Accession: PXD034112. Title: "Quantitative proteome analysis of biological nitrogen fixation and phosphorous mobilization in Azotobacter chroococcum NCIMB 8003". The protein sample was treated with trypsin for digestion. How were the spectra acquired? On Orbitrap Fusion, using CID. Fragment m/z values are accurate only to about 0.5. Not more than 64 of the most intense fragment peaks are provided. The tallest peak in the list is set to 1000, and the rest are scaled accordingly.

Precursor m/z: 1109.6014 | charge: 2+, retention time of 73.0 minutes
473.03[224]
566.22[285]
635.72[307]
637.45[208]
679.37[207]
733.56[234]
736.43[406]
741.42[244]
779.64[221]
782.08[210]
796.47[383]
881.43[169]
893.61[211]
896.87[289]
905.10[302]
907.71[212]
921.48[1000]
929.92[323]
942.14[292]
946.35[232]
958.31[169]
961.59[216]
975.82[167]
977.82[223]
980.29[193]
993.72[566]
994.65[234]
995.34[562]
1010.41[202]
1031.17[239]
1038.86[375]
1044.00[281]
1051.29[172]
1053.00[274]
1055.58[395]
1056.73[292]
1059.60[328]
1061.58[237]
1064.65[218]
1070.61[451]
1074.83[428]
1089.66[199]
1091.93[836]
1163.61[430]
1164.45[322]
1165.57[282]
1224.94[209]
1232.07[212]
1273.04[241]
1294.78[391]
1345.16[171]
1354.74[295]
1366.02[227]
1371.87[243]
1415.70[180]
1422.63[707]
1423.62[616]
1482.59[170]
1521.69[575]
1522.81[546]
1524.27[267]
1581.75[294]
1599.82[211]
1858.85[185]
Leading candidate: IINIGSVVGAMGNAGQVNYAAAK
Estimated probability: 99%
Molecular formula: C96H160N28O30S | Bonds covered: 10 of 22 | Observed mass: 2217.188 Da
What each peak is:
637.45	y6
736.43	y7
921.48	y9
1163.61	y12
1294.78	y13
1422.63	y15
1521.69	y16
1053.00	y22^2+
796.47	b8
1055.58	b11
1354.74	b15
1581.75	b17
1858.85	b19
1044.00	y22-H2O^2+
679.37	b7-H2O
1056.73	b11 isotope
1164.45	y12 isotope
1423.62	y15 isotope
1522.81	y16 isotope